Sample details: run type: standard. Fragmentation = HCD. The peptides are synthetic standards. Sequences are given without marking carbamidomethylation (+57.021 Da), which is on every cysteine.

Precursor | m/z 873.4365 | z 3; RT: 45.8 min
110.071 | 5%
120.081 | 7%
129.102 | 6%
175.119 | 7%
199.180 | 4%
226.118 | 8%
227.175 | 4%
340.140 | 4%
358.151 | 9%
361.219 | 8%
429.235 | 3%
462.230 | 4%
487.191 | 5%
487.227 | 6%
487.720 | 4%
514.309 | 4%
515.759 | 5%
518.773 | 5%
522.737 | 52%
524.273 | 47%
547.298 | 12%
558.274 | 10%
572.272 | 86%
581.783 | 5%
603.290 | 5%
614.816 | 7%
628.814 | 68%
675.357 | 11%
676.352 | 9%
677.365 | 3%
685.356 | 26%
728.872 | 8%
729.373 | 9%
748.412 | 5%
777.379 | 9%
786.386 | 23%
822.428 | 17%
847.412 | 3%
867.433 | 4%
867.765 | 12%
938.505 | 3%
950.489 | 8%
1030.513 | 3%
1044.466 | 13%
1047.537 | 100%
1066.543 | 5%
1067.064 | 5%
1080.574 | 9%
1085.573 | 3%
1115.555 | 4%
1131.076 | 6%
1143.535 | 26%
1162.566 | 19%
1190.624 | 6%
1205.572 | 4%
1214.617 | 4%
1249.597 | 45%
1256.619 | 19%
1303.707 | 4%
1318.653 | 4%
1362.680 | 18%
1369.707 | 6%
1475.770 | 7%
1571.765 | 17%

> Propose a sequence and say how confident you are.
* GYHEMGRAAAVLLSDPQFQWSVR - 0.99

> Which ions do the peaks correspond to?
  175.119 y1
  361.219 y3
  547.298 y4
  675.357 y5
  822.428 y6
  950.489 y7
  1047.537 y8
  524.273 y8++
  1162.566 y9
  581.783 y9++
  1249.597 y10
  1362.680 y11
  1475.770 y12
  1131.076 y20++
  358.151 b3
  487.191 b4
  1044.466 b10
  522.737 b10++
  1143.535 b11
  572.272 b11++
  1256.619 b12
  628.814 b12++
  1369.707 b13
  685.356 b13++
  728.872 b14++
  1571.765 b15
  786.386 b15++
  1030.513 y8-NH3
  515.759 y8-NH3++
  729.373 y12-H2O++
  340.140 b3-H2O
  676.352 b13-H2O++
  777.379 b15-H2O++
  867.433 parent-H2O+++
  867.765 parent-NH3+++
  199.180 internal LL-CO
  226.118 internal PQ
  227.175 internal LL
  429.235 internal LLSD
  110.071 immonium H
  120.081 immonium F

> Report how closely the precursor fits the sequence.
The calculated m/z is 873.4359, so the error is +0.6 ppm.

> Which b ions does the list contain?
b3, b4, b10, b11, b12, b13, b14 and b15.

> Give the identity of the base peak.
The peak at m/z 1047.537 belongs to y8, i.e. the last 8 residues (PQFQWSVR), charge 1+.

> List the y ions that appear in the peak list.
y1, y3, y4, y5, y6, y7, y8, y9, y10, y11, y12 and y20.